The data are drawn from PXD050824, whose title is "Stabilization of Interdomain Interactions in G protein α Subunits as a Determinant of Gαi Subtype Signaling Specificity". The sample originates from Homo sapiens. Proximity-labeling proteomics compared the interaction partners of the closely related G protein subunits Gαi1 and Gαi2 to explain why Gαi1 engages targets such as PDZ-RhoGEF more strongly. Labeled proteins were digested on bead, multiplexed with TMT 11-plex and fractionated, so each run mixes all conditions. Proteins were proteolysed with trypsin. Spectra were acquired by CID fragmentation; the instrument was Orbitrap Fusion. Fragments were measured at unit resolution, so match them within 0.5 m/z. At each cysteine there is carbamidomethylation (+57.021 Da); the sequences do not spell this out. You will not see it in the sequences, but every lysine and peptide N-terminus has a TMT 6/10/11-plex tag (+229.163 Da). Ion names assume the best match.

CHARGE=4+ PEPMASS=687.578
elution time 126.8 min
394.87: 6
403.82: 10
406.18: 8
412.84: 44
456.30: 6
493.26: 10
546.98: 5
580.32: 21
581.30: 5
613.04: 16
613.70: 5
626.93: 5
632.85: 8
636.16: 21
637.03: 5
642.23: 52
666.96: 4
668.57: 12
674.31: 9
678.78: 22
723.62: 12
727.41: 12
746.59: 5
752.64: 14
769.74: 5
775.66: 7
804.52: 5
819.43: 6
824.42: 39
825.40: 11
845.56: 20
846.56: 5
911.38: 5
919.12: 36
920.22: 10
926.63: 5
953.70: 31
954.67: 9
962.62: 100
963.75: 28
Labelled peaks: 406.18 = y4, 493.26 = y5 +S, 580.32 = y6 +S, 727.41 = y7 +F, 824.42 = y8 +P, 412.84 = y8(2+), 911.38 = y9 +S, 456.30 = y9(2+), 819.43 = y15(2+), 926.63 = y17(2+) +TL, 845.56 = b13(2+), 919.12 = b14(2+) +F, 962.62 = b15(2+) +S, 953.70 = b15-H2O(2+), 581.30 = y6 M+1, 825.40 = y8 M+1
Match: AMTDTFTLQAHDQFSPFSSSSGR [99%]
Modifications: only the fixed ones
Monoisotopic mass: 2746.2860 Da
Matched intensity: 56%
Bonds covered: 9 of 22
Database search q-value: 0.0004
Protein match: Methylcrotonoyl-CoA carboxylase subunit alpha, mitochondrial (MCCC1, Q96RQ3)
Residues: 521-543
Species: Homo sapiens